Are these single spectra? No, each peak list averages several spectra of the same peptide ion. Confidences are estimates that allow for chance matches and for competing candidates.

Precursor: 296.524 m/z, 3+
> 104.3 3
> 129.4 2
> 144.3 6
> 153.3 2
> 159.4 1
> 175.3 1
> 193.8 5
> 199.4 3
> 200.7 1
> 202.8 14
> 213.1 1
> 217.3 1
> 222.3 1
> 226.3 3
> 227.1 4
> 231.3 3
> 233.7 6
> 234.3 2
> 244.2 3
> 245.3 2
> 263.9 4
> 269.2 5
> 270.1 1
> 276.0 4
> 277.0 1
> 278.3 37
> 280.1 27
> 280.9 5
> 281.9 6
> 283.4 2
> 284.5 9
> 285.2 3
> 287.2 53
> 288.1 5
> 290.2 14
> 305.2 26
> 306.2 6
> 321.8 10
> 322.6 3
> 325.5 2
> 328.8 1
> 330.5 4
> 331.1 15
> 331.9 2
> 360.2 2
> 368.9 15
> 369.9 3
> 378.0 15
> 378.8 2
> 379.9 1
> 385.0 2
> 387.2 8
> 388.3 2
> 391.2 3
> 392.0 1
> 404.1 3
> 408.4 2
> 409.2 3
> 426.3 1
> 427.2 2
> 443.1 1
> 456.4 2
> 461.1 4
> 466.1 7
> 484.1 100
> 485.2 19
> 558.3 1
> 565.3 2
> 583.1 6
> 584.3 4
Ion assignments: 202.8 (y4++); 227.1 (b2); 305.2 (y3); 331.1 (y7++); 404.1 (y4); 461.1 (y5); 484.1 (b5); 485.2 (b5 13C); 583.1 (b6)
Proposed peptide: ILVTGVASK
Estimated confidence: confident
Other candidates: n/a
Modified residues: none
Calculated mass: 886.5488 Da
Share of listed intensity explained: 36%
Organism: Escherichia coli
Residues whose order the peaks leave open: V3-T4, A7-K9

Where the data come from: Species sampled: Escherichia coli. These are CID spectra. Fragment masses are of low resolution, good to about 0.5 m/z.